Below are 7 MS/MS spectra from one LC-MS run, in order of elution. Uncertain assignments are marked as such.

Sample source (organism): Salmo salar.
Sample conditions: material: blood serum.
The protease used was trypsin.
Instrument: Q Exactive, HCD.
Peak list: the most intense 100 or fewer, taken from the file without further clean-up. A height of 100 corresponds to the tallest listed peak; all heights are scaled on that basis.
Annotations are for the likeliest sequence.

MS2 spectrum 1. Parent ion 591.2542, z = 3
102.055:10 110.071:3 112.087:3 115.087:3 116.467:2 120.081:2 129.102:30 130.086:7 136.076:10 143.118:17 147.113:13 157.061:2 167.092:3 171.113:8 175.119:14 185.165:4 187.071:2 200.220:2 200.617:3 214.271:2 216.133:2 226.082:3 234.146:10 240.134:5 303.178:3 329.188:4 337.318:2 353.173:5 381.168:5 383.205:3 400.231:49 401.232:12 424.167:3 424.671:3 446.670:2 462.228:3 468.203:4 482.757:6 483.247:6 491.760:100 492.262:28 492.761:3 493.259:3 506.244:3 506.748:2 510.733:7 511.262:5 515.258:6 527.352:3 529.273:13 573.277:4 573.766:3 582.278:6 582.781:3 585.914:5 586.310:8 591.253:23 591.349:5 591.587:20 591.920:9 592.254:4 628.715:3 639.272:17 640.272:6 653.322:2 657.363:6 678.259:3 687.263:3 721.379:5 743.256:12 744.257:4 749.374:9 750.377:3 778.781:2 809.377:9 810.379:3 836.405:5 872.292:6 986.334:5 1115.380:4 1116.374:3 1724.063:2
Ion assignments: 400.231 -> y4 | 591.253 -> p³⁺ | 591.587 -> p³⁺ 13C | 175.119 -> y1 | 529.273 -> y5 | 401.232 -> y4 13C | 743.256 -> b5 | 102.055 -> imm(E) | 591.920 -> p³⁺ 13C2 | 657.363 -> y6 | 872.292 -> b6 | 515.258 -> y9²⁺ | 381.168 -> b2 | 353.173 -> a2 | 511.262 -> y5-H2O | 986.334 -> b7 | 329.188 -> y6²⁺ | 468.203 -> b3 | 744.257 -> b5 13C | 1115.380 -> b8 | 592.254 -> p³⁺ 13C3 | 1116.374 -> b8 13C | 383.205 -> y4-NH3 | 303.178 -> y3 | 167.092 -> a1 | 112.087 -> imm(R-NH3) | 506.244 -> y9-H2O²⁺ | 200.617 -> y4²⁺ | 110.071 -> imm(H) | 678.259 -> b10-NH3²⁺ | 506.748 -> y9-H2O²⁺ 13C
Proposed peptides:
#1 H[Carbamidomethyl]WSC[Carbamidomethyl]DENEKEPGAR (prob. 45%)
#2 [Carbamidomethyl]-HWSC[Carbamidomethyl]DENEKEPGAR (prob. 30%)

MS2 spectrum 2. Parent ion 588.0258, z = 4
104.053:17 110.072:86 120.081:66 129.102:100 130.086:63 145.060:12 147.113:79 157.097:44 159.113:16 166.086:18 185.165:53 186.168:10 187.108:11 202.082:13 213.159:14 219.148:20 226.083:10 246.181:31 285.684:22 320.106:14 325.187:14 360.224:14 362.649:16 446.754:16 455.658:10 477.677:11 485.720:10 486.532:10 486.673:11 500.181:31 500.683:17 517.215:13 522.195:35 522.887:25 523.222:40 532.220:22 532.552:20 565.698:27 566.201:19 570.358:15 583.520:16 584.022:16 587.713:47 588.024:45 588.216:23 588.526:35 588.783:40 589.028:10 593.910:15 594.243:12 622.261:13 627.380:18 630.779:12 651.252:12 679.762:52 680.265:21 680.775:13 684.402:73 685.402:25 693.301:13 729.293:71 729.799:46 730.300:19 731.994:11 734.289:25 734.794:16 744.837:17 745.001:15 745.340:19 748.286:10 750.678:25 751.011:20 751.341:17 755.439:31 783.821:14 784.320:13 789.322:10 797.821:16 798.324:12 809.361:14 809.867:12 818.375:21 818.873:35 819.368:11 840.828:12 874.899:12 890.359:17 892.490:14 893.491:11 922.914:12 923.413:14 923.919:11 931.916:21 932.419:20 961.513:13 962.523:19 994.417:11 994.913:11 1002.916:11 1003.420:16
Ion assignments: 129.102 -> a2 | 110.072 -> imm(H) | 147.113 -> y1 | 684.402 -> y7 | 120.081 -> imm(F) | 130.086 -> y1-NH3 | 588.024 -> p⁴⁺ | 157.097 -> b2 | 818.873 -> y15²⁺ 13C | 246.181 -> y2 | 755.439 -> y8 | 685.402 -> y7 13C | 750.678 -> y21³⁺ | 285.684 -> y5²⁺ | 818.375 -> y15²⁺ | 751.011 -> y21³⁺ 13C | 745.340 -> y14²⁺ 13C | 627.380 -> y6 | 751.341 -> y21³⁺ 13C2 | 890.359 -> b17²⁺ | 744.837 -> y14²⁺ | 446.754 -> y9²⁺ | 583.520 -> p-H2O⁴⁺ | 797.821 -> b14²⁺ | 570.358 -> y5 | 809.361 -> y15-H2O²⁺ | 892.490 -> y9 | 325.187 -> internal-PLN | 360.224 -> y3 | 202.082 -> internal-SN | 798.324 -> b14²⁺ 13C | 809.867 -> y15-H2O²⁺ 13C | 145.060 -> internal-GS | 819.368 -> y15²⁺ 13C2 | 893.491 -> y9 13C | 789.322 -> b14-NH3²⁺
Proposed peptides:
#1 VGSNENIFVESQDHAGGPLNVK + a calcium ion in place of two protons (+37.947 Da) (site open) (prob. 90%)

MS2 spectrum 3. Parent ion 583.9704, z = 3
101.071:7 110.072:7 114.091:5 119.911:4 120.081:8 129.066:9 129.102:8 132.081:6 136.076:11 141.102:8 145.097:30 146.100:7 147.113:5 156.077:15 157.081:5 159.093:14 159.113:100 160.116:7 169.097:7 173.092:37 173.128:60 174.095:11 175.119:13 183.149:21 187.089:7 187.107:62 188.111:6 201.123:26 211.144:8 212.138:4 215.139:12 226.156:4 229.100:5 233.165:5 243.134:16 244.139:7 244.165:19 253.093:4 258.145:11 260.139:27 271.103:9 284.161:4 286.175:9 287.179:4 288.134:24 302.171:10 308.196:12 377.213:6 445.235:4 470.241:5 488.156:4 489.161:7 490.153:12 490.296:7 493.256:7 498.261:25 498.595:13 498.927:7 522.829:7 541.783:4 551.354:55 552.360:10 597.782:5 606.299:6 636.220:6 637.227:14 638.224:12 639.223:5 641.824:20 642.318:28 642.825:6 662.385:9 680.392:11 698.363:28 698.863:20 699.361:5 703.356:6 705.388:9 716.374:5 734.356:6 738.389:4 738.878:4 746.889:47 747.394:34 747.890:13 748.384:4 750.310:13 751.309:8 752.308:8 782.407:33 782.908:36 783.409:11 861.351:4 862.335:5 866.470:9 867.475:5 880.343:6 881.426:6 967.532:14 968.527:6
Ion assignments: 159.113 -> a2 | 187.107 -> b2 | 746.889 -> y13²⁺ | 782.908 -> y14²⁺ 13C | 747.394 -> y13²⁺ 13C | 782.407 -> y14²⁺ | 698.363 -> y12²⁺ | 498.261 -> y13³⁺ | 641.824 -> y11²⁺ | 698.863 -> y12²⁺ 13C | 175.119 -> y1 | 498.595 -> y13³⁺ 13C | 747.890 -> y13²⁺ 13C2 | 258.145 -> b3 | 783.409 -> y14²⁺ 13C2 | 705.388 -> y6 | 490.296 -> y4 | 498.927 -> y13³⁺ 13C2 | 169.097 -> b2-H2O | 160.116 -> a2 13C | 101.071 -> imm(Q) | 188.111 -> b2 13C | 606.299 -> y10²⁺ | 377.213 -> y3 | 699.361 -> y12²⁺ 13C2
Proposed peptides:
#1 SVAPLAENLQSQLTTR, carrying a sodium ion in place of a proton (+21.982 Da) at an undetermined site (prob. 90%)

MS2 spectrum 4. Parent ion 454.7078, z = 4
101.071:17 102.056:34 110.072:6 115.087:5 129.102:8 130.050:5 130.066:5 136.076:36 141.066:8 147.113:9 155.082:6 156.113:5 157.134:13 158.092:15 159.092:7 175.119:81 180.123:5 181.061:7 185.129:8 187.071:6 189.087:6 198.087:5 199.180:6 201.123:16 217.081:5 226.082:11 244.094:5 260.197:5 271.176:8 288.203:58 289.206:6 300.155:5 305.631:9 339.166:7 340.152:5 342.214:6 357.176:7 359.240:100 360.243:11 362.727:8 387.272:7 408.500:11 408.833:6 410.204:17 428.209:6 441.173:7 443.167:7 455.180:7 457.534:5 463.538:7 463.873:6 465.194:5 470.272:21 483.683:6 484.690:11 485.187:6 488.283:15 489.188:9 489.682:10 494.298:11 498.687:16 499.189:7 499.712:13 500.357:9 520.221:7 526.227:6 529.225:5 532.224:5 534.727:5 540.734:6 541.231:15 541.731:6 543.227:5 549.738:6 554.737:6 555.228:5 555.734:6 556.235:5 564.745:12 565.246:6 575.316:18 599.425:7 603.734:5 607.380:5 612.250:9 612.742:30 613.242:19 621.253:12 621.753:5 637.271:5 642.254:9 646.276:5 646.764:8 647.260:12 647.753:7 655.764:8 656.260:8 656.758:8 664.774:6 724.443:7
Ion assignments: 359.240 -> y3 | 175.119 -> y1 | 288.203 -> y2 | 136.076 -> imm(Y) | 102.056 -> imm(E) | 470.272 -> y4-H2O | 575.316 -> y5 | 410.204 -> b4-H2O | 101.071 -> a1 | 201.123 -> internal-SL | 488.283 -> y4 | 158.092 -> y1-NH3 | 157.134 -> internal-LA-CO | 564.745 -> y10²⁺ | 360.243 -> y3 13C | 226.082 -> b2-H2O | 185.129 -> internal-LA | 271.176 -> y2-NH3 | 339.166 -> b3-H2O | 520.221 -> y9-H2O²⁺ | 357.176 -> b3 | 289.206 -> y2 13C | 342.214 -> y3-NH3 | 189.087 -> internal-SE-CO | 428.209 -> b4 | 565.246 -> y10²⁺ 13C | 217.081 -> internal-SE | 244.094 -> b2 | 646.276 -> y11²⁺ | 300.155 -> internal-DLA | 529.225 -> y9²⁺ | 637.271 -> y11-H2O²⁺ | 180.123 -> y3²⁺ | 340.152 -> b3-NH3
Proposed peptides:
#1 QDLAPYAESLDSEALR with a calcium ion in place of two protons (+37.947 Da); the site is not settled (prob. 90%)

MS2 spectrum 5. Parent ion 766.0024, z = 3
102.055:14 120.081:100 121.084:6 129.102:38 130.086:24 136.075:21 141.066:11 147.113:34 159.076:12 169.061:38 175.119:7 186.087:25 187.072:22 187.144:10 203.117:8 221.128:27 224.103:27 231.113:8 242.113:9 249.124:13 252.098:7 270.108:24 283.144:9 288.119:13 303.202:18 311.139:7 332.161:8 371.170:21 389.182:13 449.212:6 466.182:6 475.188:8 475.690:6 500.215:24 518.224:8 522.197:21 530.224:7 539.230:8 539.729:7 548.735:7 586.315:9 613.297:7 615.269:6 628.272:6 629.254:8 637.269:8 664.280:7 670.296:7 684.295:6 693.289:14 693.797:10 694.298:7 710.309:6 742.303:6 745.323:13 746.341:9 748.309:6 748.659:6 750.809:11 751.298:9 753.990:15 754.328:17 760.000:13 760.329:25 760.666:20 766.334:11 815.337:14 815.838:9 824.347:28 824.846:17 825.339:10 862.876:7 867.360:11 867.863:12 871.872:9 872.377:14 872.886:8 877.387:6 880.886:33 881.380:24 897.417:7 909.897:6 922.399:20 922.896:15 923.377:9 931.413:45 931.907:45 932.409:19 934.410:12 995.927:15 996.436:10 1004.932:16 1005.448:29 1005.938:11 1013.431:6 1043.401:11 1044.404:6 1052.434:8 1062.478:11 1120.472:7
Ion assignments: 120.081 -> imm(F) | 931.907 -> y17²⁺ 13C | 931.413 -> y17²⁺ | 169.061 -> b2-H2O | 129.102 -> y1-H2O | 147.113 -> y1 | 880.886 -> y16²⁺ | 1005.448 -> y10 | 824.347 -> y15²⁺ | 221.128 -> internal-TF-CO | 760.329 -> p-NH3³⁺ | 270.108 -> b3-H2O | 881.380 -> y16²⁺ 13C | 130.086 -> y1-NH3 | 187.072 -> b2 | 922.399 -> y17-H2O²⁺ | 760.666 -> p-NH3³⁺ 13C | 932.409 -> y17²⁺ 13C2 | 303.202 -> y3 | 824.846 -> y15²⁺ 13C | 1004.932 -> y18²⁺ | 995.927 -> y18-H2O²⁺ | 922.896 -> y17-H2O²⁺ 13C | 102.055 -> a1 | 815.337 -> y15-H2O²⁺ | 872.377 -> y16-NH3²⁺ | 760.000 -> p-H2O³⁺ | 249.124 -> internal-TF | 288.119 -> b3 | 934.410 -> y9 | 159.076 -> a2 | 750.809 -> y14²⁺ | 996.436 -> y18-H2O²⁺ 13C | 586.315 -> y6 | 815.838 -> y15-H2O²⁺ 13C | 746.341 -> y7 | 871.872 -> y16-H2O²⁺ | 518.224 -> b5-H2O | 539.230 -> b9²⁺ | 637.269 -> b11-H2O²⁺ | 872.886 -> y16-NH3²⁺ 13C | 231.113 -> internal-TF-H2O | 539.729 -> b9²⁺ 13C | 530.224 -> b9-H2O²⁺ | 1120.472 -> y11 | 670.296 -> y18³⁺ | 742.303 -> y14-NH3²⁺ | 877.387 -> y8 | 121.084 -> imm(F) 13C | 710.309 -> b13²⁺
Proposed peptides:
#1 EGTFTLFDKVDAGMC[Carbamidomethyl]GPEGVK plus a calcium ion in place of two protons (+37.947 Da), site not determined (prob. 90%)

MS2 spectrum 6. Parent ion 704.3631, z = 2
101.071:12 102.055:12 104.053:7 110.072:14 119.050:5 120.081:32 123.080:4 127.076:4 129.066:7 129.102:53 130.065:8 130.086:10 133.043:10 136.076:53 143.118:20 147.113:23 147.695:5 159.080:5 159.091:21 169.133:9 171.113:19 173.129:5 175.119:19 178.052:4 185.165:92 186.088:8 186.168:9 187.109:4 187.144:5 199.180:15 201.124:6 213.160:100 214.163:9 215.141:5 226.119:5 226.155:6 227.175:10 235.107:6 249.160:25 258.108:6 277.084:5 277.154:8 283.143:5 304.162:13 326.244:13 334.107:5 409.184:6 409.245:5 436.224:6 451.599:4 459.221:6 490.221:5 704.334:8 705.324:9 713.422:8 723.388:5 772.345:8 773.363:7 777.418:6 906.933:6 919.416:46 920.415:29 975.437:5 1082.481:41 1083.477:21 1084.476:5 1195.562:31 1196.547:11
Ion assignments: 213.160 -> b2 | 185.165 -> a2 | 136.076 -> imm(Y) | 919.416 -> y7 | 1082.481 -> y8 | 120.081 -> imm(F) | 1195.562 -> y9 | 920.415 -> y7 13C | 249.160 -> internal-LY-CO | 1083.477 -> y8 13C | 175.119 -> y1 | 199.180 -> internal-LL-CO | 326.244 -> b3 | 304.162 -> y2 | 102.055 -> imm(E) | 227.175 -> internal-LL | 186.168 -> a2 13C | 214.163 -> b2 13C | 772.345 -> y6 | 277.154 -> internal-LY | 1084.476 -> y8 13C2
Proposed peptides:
#1 VLLYFN[Ammonia-loss]EIEER (prob. 70%)

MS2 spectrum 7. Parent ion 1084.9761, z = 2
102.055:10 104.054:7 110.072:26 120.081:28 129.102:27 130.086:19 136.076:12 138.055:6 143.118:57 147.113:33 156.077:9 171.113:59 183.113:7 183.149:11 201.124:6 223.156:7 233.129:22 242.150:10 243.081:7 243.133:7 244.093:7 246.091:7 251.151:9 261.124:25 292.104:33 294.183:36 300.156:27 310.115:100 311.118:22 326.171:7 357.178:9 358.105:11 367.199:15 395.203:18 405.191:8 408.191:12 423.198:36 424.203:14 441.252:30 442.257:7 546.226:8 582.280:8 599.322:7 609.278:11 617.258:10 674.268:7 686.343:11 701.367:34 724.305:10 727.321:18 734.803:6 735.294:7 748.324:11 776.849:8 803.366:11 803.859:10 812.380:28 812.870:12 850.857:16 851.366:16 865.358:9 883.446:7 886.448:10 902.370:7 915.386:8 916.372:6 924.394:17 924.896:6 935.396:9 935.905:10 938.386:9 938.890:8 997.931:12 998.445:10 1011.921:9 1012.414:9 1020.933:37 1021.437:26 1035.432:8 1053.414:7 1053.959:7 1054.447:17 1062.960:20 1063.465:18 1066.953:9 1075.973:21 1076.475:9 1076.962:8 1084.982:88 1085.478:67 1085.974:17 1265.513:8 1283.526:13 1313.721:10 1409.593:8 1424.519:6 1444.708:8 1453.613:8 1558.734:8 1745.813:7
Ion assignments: 1084.982 -> p²⁺ | 1085.478 -> p²⁺ 13C | 171.113 -> b2 | 143.118 -> a2 | 294.183 -> y2 | 701.367 -> y5 | 147.113 -> y1 | 441.252 -> y3 | 120.081 -> imm(F) | 812.380 -> y14²⁺ | 300.156 -> b3 | 129.102 -> y1-H2O | 1075.973 -> p-H2O²⁺ | 130.086 -> y1-NH3 | 727.321 -> y12²⁺ | 1085.974 -> p²⁺ 13C2 | 1283.526 -> b12 | 408.191 -> internal-PYF | 136.076 -> imm(Y) | 803.366 -> y14-H2O²⁺ | 242.150 -> internal-AVA | 102.055 -> imm(E) | 886.448 -> b9 | 935.905 -> y16²⁺ 13C | 617.258 -> b6 | 1076.475 -> p-H2O²⁺ 13C | 357.178 -> internal-DAVA | 935.396 -> y16²⁺ | 776.849 -> y13²⁺ | 546.226 -> b5 | 1265.513 -> b12-H2O | 1453.613 -> y12 | 104.054 -> imm(M) | 442.257 -> y3 13C
Proposed peptides:
#1 GLEMDAVAVTEEGQPYFFK + a calcium ion in place of two protons (+37.947 Da) (site open) (prob. 90%)